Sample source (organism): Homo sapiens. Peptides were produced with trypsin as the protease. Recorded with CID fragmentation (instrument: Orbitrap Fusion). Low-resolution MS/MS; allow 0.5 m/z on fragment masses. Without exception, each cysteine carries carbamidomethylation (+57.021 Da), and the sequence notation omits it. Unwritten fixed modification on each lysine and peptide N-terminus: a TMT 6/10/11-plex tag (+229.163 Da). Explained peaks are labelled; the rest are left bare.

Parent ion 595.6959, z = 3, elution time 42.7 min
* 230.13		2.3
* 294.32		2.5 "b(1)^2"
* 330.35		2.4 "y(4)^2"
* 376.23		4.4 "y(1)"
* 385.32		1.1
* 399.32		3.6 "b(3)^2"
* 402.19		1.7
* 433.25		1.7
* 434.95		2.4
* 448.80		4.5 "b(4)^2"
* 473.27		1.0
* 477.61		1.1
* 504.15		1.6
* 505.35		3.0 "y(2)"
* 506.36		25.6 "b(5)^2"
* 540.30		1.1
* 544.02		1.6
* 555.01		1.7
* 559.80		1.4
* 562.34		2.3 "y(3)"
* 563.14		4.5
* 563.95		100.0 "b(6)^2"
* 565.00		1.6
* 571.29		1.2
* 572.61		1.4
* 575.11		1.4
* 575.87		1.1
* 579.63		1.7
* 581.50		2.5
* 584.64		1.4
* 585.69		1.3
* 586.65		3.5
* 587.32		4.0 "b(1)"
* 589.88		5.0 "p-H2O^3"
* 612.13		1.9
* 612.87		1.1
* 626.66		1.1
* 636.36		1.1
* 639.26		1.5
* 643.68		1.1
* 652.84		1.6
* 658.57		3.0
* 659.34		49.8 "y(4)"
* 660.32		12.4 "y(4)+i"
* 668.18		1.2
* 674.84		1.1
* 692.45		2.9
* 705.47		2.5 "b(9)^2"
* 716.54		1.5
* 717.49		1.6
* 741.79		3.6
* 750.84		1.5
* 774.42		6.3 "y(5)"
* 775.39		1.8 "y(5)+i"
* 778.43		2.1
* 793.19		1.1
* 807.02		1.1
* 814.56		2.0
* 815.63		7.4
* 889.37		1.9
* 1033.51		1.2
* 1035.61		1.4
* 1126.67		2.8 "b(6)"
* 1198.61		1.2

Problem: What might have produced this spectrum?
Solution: KPLVDDPGEK
Chance of being right: 0.99
Other contenders: n/a

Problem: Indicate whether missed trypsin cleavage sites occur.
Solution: No.

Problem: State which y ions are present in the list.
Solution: y1, y2, y3, y4 and y5.